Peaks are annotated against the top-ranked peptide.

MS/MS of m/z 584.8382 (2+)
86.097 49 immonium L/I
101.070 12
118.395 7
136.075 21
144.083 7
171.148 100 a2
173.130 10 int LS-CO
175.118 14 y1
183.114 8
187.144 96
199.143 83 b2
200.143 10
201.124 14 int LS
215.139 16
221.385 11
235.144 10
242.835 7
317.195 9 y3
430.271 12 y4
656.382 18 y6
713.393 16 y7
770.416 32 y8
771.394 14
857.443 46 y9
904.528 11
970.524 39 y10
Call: VVLSGGPELAAR 99%
Elemental formula: C51H89N15O16
Calculated monoisotopic mass: 1167.6612 Da
Error: +0.6 ppm
Explained intensity: 66%
Bonds covered: 8 of 11
Observed mass: 1167.662 Da

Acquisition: Species listed for the study: Streptococcus pneumoniae TIGR4 and Streptococcus pneumoniae D39. Sample details: strain: TIGR4; genotype: wild type; material: cell lysate; extract: size-exclusion fractions 4-5, >10 kDa, SDS-PAGE band. Digestion enzyme: trypsin. Analysis was carried out on Q Exactive HF.